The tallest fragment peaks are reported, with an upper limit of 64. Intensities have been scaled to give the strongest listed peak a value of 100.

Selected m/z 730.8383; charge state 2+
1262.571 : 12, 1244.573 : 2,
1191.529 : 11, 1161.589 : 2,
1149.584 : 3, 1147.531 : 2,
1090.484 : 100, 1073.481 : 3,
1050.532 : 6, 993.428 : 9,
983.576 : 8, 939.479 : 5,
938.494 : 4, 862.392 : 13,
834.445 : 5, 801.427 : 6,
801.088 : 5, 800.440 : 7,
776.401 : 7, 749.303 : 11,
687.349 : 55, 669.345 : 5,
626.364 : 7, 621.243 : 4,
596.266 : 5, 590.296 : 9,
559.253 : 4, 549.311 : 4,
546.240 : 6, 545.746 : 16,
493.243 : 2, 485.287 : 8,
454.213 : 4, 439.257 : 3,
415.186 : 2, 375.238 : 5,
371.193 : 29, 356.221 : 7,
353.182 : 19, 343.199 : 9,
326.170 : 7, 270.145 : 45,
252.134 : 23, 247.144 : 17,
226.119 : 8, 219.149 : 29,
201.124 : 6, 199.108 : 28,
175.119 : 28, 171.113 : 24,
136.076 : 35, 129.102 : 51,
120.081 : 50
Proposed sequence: TPATPM[Oxidation]IQCE[Dehydrated]LCR, 35%; or anything else, 65%
Assignments:
1262.571 : 12 y11, 1244.573 : 2 none,
1191.529 : 11 y10, 1161.589 : 2 none,
1149.584 : 3 none, 1147.531 : 2 none,
1090.484 : 100 y9, 1073.481 : 3 none,
1050.532 : 6 none, 993.428 : 9 y8,
983.576 : 8 none, 939.479 : 5 none,
938.494 : 4 none, 862.392 : 13 none,
834.445 : 5 none, 801.427 : 6 none,
801.088 : 5 none, 800.440 : 7 none,
776.401 : 7 none, 749.303 : 11 none,
687.349 : 55 none, 669.345 : 5 none,
626.364 : 7 none, 621.243 : 4 none,
596.266 : 5 y10(2+), 590.296 : 9 none,
559.253 : 4 none, 549.311 : 4 none,
546.240 : 6 none, 545.746 : 16 y9(2+),
493.243 : 2 none, 485.287 : 8 none,
454.213 : 4 none, 439.257 : 3 none,
415.186 : 2 y7-NH3(2+), 375.238 : 5 none,
371.193 : 29 b4, 356.221 : 7 none,
353.182 : 19 b4-H2O, 343.199 : 9 a4,
326.170 : 7 none, 270.145 : 45 b3,
252.134 : 23 b3-H2O, 247.144 : 17 none,
226.119 : 8 none, 219.149 : 29 none,
201.124 : 6 none, 199.108 : 28 b2,
175.119 : 28 y1, 171.113 : 24 a2,
136.076 : 35 none, 129.102 : 51 none,
120.081 : 50 none

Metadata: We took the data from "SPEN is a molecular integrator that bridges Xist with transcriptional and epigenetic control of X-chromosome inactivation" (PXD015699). Sample from Mus musculus. Protease used: trypsin. The instrument was Q Exactive HF-X, and the fragmentation method was HCD.